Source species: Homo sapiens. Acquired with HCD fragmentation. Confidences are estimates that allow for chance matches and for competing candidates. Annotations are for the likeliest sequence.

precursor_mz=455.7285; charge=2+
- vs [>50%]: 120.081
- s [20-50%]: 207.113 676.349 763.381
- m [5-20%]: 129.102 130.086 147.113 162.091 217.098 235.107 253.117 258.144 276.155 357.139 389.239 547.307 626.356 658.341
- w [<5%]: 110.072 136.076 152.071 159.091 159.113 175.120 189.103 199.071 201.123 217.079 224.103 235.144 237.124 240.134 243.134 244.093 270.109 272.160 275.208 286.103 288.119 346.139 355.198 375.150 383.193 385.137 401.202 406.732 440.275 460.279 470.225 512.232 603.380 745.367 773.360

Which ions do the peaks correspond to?
immonium F = 120.081 | y1-H2O+ = 129.102 | y1-NH3+ = 130.086 | y1+ = 147.113 | int(SE-H2O) = 199.071 | a2+ = 207.113 | int(SE) = 217.079 | b2-H2O+ = 217.098 | b2+ = 235.107 | int(LE) = 243.134 | y2-H2O+ = 258.144 | int(ESA-H2O) = 270.109 | int(SAL) = 272.160 | y2+ = 276.155 | int(ESA) = 288.119 | b3-H2O+ = 346.139 | int(SESA) = 375.150 | y3+ = 389.239 | int(ESAL) = 401.202 | y4+ = 460.279 | y5+ = 547.307 | y6-H2O+ = 658.341 | y6+ = 676.349 | y7-H2O+ = 745.367 | y7+ = 763.381

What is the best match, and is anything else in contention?
#1 FSESALEK - 99%